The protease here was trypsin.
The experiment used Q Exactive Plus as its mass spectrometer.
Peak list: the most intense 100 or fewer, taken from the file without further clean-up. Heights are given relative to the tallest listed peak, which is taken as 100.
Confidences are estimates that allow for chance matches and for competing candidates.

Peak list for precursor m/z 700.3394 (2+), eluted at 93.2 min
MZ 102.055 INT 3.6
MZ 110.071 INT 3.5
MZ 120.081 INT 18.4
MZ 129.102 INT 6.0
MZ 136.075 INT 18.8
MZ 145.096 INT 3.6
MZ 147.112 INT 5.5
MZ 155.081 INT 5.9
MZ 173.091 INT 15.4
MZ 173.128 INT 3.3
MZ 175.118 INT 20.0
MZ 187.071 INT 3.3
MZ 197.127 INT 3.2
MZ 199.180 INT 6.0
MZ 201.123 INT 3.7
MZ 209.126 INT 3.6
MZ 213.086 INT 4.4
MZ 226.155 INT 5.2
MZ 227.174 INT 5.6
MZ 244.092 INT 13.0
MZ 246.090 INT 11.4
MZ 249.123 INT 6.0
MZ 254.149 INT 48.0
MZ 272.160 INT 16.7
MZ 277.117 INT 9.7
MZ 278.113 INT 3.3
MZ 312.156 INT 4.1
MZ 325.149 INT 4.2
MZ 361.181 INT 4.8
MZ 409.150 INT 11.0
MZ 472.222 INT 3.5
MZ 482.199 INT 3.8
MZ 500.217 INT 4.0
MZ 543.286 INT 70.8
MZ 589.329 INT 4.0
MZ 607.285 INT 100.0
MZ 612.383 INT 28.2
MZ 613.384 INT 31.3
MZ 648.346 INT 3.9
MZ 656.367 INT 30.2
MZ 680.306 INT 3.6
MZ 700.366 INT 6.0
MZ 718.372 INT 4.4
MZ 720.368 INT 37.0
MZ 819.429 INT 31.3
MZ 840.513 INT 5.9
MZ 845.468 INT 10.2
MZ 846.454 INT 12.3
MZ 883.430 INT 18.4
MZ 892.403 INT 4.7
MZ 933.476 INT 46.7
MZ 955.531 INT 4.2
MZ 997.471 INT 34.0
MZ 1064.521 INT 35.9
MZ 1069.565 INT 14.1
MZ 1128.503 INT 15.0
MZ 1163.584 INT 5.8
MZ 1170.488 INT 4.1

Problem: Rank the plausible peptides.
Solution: ATVMNYLPTSM(+15.99)R
Assignment confidence: secure, 99%

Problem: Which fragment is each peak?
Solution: 175.12 y(1)+ | 607.29 y(5)+ | 720.37 y(6)+ | 883.43 y(7)+ | 997.47 y(8)+ | 173.09 b(2)+ | 272.16 b(3)+ | 680.31 b(6)+ | 543.29 y(5)-CH4SO+ | 656.37 y(6)-CH4SO+ | 819.43 y(7)-CH4SO+ | 933.48 y(8)-CH4SO+ | 1064.52 y(9)-CH4SO+ | 1163.58 y(10)-CH4SO+ | 155.08 b(2)-H2O+ | 254.15 b(3)-H2O+ | 500.22 b(5)-NH3+ | 145.10 a(2)+ | 173.13 internal-TV-CO | 201.12 internal-TV | 246.09 internal-MN | 278.11 internal-NY | 409.15 internal-MNY | 136.08 immonium Y

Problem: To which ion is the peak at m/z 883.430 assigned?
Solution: The annotation at m/z 883.430 is y(7)+, which stands for the last 7 residues (YLPTSMR), charge 1+.

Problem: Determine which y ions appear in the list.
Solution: y1, y5, y6, y7 and y8.

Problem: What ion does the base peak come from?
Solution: m/z 607.285 is assigned as y(5)+, that is, the last 5 residues (PTSMR), charge 1+.

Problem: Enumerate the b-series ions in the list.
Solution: b2, b3 and b6.